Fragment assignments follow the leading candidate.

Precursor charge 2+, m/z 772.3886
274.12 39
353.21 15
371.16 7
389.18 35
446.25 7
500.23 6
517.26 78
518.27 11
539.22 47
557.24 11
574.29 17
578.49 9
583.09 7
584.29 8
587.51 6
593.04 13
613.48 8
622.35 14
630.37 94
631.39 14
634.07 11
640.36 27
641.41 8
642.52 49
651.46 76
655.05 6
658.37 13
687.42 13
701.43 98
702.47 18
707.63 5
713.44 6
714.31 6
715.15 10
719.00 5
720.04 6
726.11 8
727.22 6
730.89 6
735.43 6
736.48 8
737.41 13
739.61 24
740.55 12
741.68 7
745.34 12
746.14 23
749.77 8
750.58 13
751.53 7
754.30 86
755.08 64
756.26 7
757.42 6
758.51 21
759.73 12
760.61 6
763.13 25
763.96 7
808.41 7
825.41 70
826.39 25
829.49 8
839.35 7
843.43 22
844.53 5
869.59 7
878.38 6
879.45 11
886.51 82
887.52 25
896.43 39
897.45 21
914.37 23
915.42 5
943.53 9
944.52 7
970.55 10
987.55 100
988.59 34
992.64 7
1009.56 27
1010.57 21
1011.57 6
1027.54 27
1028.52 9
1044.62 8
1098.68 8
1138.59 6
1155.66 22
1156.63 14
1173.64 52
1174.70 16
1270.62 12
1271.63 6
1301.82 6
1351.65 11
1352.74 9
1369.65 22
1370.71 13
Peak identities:
y2: 274.12
b3-H2O: 353.21
y3: 389.18
y4-NH3: 500.23
y4: 517.26
y4 iso1: 518.27
b4-H2O: 539.22
b4: 557.24
y10 2+: 587.51
y5: 630.37
y5 iso1: 631.39
b5-H2O: 640.36
b5-H2O iso1: 641.41
y11 2+: 651.46
b5: 658.37
y6: 701.43
y6 iso1: 702.47
b7-H2O: 825.41
b7: 843.43
b7 iso1: 844.53
y8: 886.51
y8 iso1: 887.52
b8-H2O: 896.43
b8: 914.37
b8 iso1: 915.42
y9-NH3: 970.55
y9: 987.55
y9 iso1: 988.59
b9-H2O: 1009.56
b9-H2O iso1: 1010.57
b9: 1027.54
b9 iso1: 1028.52
b10-NH3: 1138.59
b10: 1155.66
y10: 1173.64
y10 iso1: 1174.70
b11: 1270.62
b11 iso1: 1271.63
b12-H2O: 1351.65
b12-H2O iso1: 1352.74
b12: 1369.65
b12 iso1: 1370.71
Assignment: ELQE(+57.02)TNAALQDVR
Confidence in the match: 0.75
Next best: something unlisted - 0.25
Neutral mass: 1542.763 Da

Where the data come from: The sample comes from Homo sapiens. Recorded for this sample: material: nucleus pulposus tissue; extract: total protein (RIPA and 2% SDS), SDS-PAGE pre-fractionated. The protein sample was treated with trypsin for digestion. The instrument in this experiment was LTQ Orbitrap Velos; ions were fragmented by CID. Fragment masses are of low resolution, good to about 0.5 m/z.